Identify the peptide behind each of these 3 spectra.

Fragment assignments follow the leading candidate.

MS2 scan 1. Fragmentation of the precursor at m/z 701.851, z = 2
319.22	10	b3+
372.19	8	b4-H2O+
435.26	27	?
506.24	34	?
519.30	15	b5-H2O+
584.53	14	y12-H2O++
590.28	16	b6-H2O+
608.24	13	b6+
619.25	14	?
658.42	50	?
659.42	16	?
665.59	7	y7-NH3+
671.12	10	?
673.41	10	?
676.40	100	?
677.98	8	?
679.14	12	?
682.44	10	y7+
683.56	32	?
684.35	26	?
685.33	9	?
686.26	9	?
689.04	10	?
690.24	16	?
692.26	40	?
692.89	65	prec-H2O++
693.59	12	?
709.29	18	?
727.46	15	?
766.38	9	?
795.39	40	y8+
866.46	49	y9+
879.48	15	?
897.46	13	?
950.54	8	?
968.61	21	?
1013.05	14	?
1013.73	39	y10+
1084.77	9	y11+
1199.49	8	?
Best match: C[Carbamidomethyl]GTAFALGIAC[Carbamidomethyl]AGK[Label:13C(6)]
Confidence: 0.90
Runners-up: none
Measured neutral mass: 1401.687 Da

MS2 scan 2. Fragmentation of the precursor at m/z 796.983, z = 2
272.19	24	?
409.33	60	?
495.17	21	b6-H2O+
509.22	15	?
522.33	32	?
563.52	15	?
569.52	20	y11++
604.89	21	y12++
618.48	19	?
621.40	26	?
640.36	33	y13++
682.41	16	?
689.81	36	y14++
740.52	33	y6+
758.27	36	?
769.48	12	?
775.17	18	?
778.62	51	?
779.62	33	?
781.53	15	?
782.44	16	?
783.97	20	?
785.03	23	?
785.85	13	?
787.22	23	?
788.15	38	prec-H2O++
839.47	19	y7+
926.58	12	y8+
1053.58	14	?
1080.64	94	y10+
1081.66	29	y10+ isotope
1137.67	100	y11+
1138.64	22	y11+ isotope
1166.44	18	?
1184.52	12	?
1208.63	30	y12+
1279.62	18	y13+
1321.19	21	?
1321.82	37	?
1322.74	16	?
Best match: TIVAAGPGSVLVIHPR[Label:13C(6)]
Confidence: 0.99
Runners-up: none
Measured neutral mass: 1591.951 Da

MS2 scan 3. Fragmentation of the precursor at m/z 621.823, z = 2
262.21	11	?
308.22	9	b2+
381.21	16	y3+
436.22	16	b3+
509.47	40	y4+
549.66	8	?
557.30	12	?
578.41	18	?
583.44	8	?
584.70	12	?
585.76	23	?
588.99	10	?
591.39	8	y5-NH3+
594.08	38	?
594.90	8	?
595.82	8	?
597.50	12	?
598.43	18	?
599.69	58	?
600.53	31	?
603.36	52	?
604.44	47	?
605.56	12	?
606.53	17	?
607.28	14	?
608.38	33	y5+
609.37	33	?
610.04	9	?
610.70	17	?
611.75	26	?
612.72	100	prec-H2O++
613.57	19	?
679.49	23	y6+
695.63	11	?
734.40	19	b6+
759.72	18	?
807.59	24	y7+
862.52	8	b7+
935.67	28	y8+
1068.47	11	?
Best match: C[Carbamidomethyl]FQQAVQLSR[Label:13C(6)]
Confidence: 0.99
Runners-up: none
Measured neutral mass: 1241.631 Da

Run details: The sample under study is from Saccharomyces cerevisiae. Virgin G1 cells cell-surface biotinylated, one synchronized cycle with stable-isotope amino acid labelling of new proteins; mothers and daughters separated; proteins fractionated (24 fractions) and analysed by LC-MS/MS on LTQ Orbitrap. The protein sample was treated with trypsin for digestion. The peptides were measured on LTQ Orbitrap. MS2 resolution: low (0.5 m/z tolerance).